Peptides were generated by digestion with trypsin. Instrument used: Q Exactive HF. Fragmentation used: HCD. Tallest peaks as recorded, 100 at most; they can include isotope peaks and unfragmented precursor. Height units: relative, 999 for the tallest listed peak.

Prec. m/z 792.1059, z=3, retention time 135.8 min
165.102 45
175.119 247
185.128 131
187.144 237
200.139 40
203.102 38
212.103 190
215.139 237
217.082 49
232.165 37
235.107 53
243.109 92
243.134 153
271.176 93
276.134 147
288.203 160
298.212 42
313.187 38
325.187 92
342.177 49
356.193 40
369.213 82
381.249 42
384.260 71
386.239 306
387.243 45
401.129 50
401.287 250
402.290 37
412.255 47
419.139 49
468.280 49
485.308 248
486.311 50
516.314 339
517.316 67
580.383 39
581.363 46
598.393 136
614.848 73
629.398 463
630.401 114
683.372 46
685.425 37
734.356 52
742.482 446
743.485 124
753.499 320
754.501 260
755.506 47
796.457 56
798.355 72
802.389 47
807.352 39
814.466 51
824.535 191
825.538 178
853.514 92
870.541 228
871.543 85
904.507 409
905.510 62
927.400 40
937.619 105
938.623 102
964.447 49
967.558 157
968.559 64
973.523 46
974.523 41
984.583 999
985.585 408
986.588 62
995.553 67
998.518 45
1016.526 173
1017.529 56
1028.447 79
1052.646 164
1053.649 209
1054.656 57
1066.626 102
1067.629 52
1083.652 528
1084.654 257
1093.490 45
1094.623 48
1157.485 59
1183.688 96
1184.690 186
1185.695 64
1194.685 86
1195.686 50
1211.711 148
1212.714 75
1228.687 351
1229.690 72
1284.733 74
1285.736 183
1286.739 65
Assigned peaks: 175.119 y1+, 187.144 a2+, 215.139 b2+, 217.082 int. SE, 243.109 int. NQ, 271.176 y2-NH3+, 276.134 int. FQ, 288.203 y2+, 342.177 int. QVN, 356.193 int. NQL, 369.213 b3-NH3+, 384.260 y3-NH3+, 386.239 b3+, 387.243 b3+ isotope, 401.287 y3+, 402.290 y3+ isotope, 419.139 int. SESD, 468.280 b4-NH3+, 485.308 b4+, 486.311 b4+ isotope, 516.314 y4+, 517.316 y4+ isotope, 580.383 b5-H2O+, 581.363 b5-NH3+, 598.393 b5+, 629.398 y5+, 630.401 y5+ isotope, 685.425 b6+, 742.482 y6+, 743.485 y6+ isotope, 796.457 b7-H2O+, 814.466 b7+, 853.514 y7-NH3+, 870.541 y7+, 871.543 y7+ isotope, 967.558 y8-NH3+, 968.559 y8-NH3+ isotope, 984.583 y8+, 985.585 y8+ isotope, 986.588 y8+ 2nd isotope, 998.518 b9-H2O+, 1016.526 b9+, 1017.529 b9+ isotope, 1066.626 y9-NH3+, 1067.629 y9-NH3+ isotope, 1083.652 y9+, 1084.654 y9+ isotope, 1194.685 y10-NH3+, 1195.686 y10-NH3+ isotope, 1211.711 y10+, 1212.714 y10+ isotope
Sequence: TIK[Carbamyl]VLSESDFQVNQLLDILR (90%)
PTMs: carbamylation on K3 | Calculated monoisotopic mass: 2373.2904 Da | Measured neutral mass: 2373.296 Da | Residues whose order the peaks leave open: T1-I2, S8-D9